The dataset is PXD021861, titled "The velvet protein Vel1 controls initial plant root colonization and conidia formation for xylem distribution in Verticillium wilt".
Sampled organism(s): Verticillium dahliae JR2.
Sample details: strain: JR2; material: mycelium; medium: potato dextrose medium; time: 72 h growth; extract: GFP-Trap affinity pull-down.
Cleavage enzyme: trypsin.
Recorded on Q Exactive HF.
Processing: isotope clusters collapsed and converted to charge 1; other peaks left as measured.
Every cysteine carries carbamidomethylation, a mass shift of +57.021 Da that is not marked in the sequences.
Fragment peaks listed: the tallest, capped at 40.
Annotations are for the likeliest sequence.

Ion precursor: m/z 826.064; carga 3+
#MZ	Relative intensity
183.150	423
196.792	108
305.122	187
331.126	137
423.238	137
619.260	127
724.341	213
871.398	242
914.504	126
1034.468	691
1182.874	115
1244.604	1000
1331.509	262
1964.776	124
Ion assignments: 423.238 (y(3) +FTR), 724.341 (y(5) +WD), 871.398 (y(6) +F), 1034.468 (y(7) +Y), 1244.604 (y(9) +PI), 619.260 (b(6))
Matches:
* VDGEAFIVTNDAPIYFWDFTR - highly likely
Cleavages seen: 6 of 20; Neutral mass: 2475.170 Da